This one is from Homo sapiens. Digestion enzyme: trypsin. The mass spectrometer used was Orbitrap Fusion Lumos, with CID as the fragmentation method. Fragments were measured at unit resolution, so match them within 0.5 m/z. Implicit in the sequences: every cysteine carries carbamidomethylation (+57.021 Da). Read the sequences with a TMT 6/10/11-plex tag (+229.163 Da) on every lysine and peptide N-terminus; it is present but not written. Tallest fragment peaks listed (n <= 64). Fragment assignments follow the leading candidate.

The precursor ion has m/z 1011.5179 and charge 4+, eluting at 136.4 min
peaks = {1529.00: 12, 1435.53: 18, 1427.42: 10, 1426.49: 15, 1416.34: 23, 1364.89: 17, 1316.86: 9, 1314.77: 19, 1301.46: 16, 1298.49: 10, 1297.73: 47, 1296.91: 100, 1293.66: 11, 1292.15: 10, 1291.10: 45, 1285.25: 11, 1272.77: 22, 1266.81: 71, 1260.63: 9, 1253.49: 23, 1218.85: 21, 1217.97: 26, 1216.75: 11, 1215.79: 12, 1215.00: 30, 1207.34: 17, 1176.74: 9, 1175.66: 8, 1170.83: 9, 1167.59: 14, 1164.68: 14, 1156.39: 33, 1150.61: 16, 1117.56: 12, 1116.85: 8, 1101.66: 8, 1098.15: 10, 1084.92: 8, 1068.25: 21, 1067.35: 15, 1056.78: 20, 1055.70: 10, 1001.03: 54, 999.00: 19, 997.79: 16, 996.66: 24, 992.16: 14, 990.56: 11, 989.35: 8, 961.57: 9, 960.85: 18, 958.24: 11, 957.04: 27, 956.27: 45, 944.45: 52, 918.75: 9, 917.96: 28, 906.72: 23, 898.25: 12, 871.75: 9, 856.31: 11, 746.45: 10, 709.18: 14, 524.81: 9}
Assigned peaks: b9 1272.77; b22^2 1364.89; y9 1117.56; y6 746.45; b8 1175.66
Top hit: QYLLTQAQPGPWEYHSAVLTSQTPEEICANIIR [0.90]
Mods: only the fixed ones | Molecular formula: C178[13C]4H281N46[15N]O55S | Calculated monoisotopic mass: 4042.0461 Da | Bond coverage: 5 of 32 | Observed mass: 4042.042 Da | Residues the ladder does not order: Q1-Q8, G10-Q22, T23-P24, E25-I27, C28-R33